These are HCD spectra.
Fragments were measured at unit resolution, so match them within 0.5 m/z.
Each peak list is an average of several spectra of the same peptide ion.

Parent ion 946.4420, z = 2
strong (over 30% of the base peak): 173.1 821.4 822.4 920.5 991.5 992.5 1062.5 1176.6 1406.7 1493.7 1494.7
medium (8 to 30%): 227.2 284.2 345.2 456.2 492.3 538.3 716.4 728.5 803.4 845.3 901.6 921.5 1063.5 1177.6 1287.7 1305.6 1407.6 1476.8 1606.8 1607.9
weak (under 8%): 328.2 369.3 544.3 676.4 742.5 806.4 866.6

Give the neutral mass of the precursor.
The value is 1890.869 Da, the product of (m/z − 1.00728) and 2.

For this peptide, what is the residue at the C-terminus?
Lysine, written K.

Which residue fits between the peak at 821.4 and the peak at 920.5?
Spacing 99.1 -> valine (V), residue mass 99.1.

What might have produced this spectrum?
TAILSTENAAVVDDDDDK
Match confidence: 99%

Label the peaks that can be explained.
b2 173.1, y4 492.3, b7 716.4, y7-H2O 803.4, y7 821.4, y7 M+1 822.4, b9 901.6, y8 920.5, y8 M+1 921.5, y9 991.5, y9 M+1 992.5, y10 1062.5, y10 M+1 1063.5, y11 1176.6, y11 M+1 1177.6, y12-H2O 1287.7, y12 1305.6, y13 1406.7, y13 M+1 1407.6, y14 1493.7, y14 M+1 1494.7, y15 1606.8, y15 M+1 1607.9